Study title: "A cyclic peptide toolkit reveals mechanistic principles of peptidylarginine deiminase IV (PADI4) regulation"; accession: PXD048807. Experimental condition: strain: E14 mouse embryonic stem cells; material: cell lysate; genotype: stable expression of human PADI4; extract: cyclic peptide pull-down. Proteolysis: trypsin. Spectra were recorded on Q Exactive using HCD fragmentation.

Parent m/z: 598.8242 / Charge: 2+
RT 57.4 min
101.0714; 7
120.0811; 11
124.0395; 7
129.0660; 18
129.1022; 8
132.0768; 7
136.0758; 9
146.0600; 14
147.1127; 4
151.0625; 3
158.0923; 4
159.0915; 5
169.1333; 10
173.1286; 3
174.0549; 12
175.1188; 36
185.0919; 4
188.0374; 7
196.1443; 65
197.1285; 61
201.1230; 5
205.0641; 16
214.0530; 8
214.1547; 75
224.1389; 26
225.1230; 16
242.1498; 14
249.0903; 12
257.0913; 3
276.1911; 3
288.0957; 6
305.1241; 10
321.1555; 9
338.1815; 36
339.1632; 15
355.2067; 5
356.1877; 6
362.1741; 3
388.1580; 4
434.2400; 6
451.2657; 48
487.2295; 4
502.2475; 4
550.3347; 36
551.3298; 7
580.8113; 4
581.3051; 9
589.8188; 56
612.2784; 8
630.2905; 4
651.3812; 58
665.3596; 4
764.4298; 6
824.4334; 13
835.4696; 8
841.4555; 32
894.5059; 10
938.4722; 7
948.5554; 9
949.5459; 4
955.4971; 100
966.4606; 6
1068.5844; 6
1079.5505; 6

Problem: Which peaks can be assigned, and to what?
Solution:
* 175.1188 = y1 +R
* 451.2657 = y3 +YL
* 665.3596 = y5 +VD
* 764.4298 = y6 +V
* 835.4696 = y7 +A
* 948.5554 = y8 +L
* 249.0903 = b2 +TM[Oxidation]
* 362.1741 = b3 +L
* 158.0923 = y1-NH3
* 434.2400 = y3-NH3
* 185.0919 = b2-CH4SO
* 589.8188 = precursor-H2O^2+
* 136.0758 = imm. Y

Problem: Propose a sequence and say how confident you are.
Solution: TM[Oxidation]LAVVDYLR 85%

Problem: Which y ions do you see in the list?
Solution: y1, y3, y5, y6, y7 and y8.